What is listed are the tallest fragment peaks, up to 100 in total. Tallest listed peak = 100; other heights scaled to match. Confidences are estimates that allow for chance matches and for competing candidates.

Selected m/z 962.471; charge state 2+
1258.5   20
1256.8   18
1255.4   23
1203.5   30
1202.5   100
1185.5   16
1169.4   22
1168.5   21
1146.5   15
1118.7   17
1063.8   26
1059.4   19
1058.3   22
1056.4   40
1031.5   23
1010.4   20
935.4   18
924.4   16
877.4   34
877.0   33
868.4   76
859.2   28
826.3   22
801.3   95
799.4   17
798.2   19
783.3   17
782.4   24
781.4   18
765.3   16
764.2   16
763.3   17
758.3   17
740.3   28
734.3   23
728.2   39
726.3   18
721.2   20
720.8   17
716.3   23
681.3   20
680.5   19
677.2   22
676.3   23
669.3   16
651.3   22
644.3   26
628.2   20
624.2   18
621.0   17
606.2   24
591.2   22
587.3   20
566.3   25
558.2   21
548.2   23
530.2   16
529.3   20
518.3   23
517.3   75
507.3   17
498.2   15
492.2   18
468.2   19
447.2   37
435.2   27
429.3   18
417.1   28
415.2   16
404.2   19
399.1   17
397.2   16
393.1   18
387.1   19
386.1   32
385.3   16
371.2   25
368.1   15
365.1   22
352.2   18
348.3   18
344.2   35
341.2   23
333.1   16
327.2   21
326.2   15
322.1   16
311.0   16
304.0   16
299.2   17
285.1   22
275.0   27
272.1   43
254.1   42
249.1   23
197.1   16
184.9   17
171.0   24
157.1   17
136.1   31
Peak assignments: 275.0 (y2); 404.2 (y3); 517.3 (y4); 680.5 (y5); 781.4 (y6); 868.4 (y7); 1031.5 (y8); 1202.5 (y10); 157.1 (b2); 1056.4 (b10); 763.3 (y6-H2O); 327.2 (b4-H2O); 591.2 (b6-H2O); 136.1 (Imm-Y); 518.3 (y4 13C); 1203.5 (y10 13C)
Hits:
1) GVSTTYLGNYSTYLEQK	0.99
Mods: none
Formula: C86H130N20O30
Calculated mass: 1922.9262 Da
Bond coverage: 9 of 16
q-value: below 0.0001
Organism: Trichodesmium erythraeum
Observed mass: 1922.927 Da
Order not fixed by the main ion series: G1-V2, S3-L7, G8-N9, Q16-K17

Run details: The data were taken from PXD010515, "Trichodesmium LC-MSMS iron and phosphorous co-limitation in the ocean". Sample from Trichodesmium erythraeum IMS101. Sample details: strain: IMS101. Proteolysis was carried out with trypsin. MS/MS acquired on Orbitrap Fusion. MS2 resolution: low (0.5 m/z tolerance).